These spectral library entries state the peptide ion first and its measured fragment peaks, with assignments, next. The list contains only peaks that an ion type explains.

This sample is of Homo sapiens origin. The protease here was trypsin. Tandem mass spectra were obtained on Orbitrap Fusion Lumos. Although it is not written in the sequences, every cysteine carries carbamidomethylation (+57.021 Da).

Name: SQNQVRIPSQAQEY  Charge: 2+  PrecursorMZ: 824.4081
101.07 266 <Q immonium>
182.08 364 <y1>
216.10 699 <b2>
293.11 677 <y2-H2O>
329.14 284 <int(AQE)>
512.24 392 <int(PSQAQ)>
605.31 442 <b11++>
713.36 585 <b6>
733.87 284 <b13++>
822.36 269 <y7>
826.45 999 <b7>
1091.55 454 <y9>
1138.59 623 <b10>
1209.62 750 <b11>
Est. probability: 0.99

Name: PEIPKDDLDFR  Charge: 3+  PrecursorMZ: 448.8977
175.12 197 <y1>
199.11 345 <a2>
227.10 532 <b2>
322.19 999 <y2>
437.21 182 <y3>
503.25 737 <y8++>
550.30 249 <y4>
665.32 208 <y5>
780.35 475 <y6>
1005.50 241 <y8>
Est. probability: 0.99

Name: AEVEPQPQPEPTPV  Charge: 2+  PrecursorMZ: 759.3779
171.11 24 <int(PT-CO)>
173.09 25 <a2>
198.12 24 <int(PQ-CO)>
199.11 34 <int(PT)>
201.09 147 <b2>
215.14 999 <y2>
226.12 255 <int(PQ)>
227.10 50 <int(EP)>
229.12 48 <int(EV)>
300.16 95 <b3>
326.17 22 <int(VEP)>
395.23 45 <y4-H2O>
401.20 28 <a4>
413.24 98 <y4>
425.20 83 <int(PEPT)>
429.20 89 <b4>
451.23 96 <int(PQPQ)>
452.21 127 <int(EPQP)>
621.33 40 <y6-H2O>
639.33 127 <y6>
650.31 85 <int(PQPEPT)>
654.31 81 <b6>
677.32 65 <int(PQPQPE)>
846.43 42 <y8-H2O>
864.45 131 <y8>
879.42 70 <b8>
1072.54 22 <y10-NH3>
1089.56 73 <y10>
1105.52 38 <b10>
1285.61 21 <b12-H2O>
1303.61 44 <b12>
Est. probability: 0.99